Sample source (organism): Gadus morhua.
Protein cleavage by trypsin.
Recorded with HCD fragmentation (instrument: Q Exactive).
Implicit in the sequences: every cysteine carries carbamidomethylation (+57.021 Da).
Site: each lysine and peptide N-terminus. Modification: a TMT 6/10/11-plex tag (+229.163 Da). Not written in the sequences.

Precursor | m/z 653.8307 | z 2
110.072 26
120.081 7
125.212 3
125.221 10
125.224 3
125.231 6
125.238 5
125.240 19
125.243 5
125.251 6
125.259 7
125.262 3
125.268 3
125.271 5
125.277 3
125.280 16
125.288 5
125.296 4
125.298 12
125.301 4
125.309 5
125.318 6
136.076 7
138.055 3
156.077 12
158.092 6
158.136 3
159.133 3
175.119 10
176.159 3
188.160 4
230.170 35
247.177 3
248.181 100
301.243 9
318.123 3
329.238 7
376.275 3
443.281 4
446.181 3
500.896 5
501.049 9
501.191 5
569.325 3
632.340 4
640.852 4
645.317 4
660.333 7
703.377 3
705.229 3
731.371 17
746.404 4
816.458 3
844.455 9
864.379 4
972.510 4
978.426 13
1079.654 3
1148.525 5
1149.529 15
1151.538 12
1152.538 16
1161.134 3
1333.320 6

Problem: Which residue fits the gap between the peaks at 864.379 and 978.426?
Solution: The step is 114.047; asparagine (N) has residue mass 114.043 and matches it.

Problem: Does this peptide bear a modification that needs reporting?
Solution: No, there is none to report.

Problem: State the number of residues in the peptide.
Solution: Residues: 9.

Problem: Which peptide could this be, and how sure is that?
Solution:
1. VNGCAIQCR | 0.99

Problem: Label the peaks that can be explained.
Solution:
y1-NH3: 158.09
y1: 175.12
cleaved tag: 230.17
a1: 301.24
y2-NH3: 318.12
b1: 329.24
b2: 443.28
y3-NH3: 446.18
a4: 632.34
precursor-NH3 2+: 645.32
b4: 660.33
a5: 703.38
b5: 731.37
a6: 816.46
b6: 844.46
y7: 864.38
b7: 972.51
y8: 978.43